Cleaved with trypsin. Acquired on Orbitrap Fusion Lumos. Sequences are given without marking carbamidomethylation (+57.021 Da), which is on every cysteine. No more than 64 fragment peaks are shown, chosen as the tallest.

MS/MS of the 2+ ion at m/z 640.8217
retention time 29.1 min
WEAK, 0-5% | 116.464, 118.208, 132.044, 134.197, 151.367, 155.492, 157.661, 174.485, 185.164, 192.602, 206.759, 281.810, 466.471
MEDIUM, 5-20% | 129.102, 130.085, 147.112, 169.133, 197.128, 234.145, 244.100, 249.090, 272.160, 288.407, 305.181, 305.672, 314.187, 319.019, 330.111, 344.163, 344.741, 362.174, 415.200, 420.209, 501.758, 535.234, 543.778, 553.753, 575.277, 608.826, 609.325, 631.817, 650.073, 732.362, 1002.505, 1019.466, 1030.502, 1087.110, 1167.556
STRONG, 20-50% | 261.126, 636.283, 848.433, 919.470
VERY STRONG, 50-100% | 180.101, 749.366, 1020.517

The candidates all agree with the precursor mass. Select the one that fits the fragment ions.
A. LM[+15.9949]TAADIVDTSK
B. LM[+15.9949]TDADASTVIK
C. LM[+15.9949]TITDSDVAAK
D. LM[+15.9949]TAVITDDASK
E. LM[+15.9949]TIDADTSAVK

Answer: D, LM[+15.9949]TAVITDDASK. Matched b and y ions stand at 9 for A, 6 for B, 6 for C, 13 for D and 6 for E.

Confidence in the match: high, 99%
Labelled peaks: 147.112 is y1, 234.145 is y2, 305.181 is y3, 420.209 is y4, 535.234 is y5, 636.283 is y6, 749.366 is y7, 848.433 is y8, 919.470 is y9, 1020.517 is y10, 1167.556 is y11, 261.126 is b2, 362.174 is b3, 129.102 is y1-H2O, 130.085 is y1-NH3, 1002.505 is y10-H2O, 501.758 is y10-H2O++, 575.277 is y11-H2O++, 197.128 is b2-CH4SO, 344.163 is b3-H2O, 415.200 is b4-H2O, 608.826 is parent-CH4SO++, 631.817 is parent-H2O++, 249.090 is M[+15.9949]T internal, 272.160 is TAV internal, 609.325 is parent-CH4SO++ isotope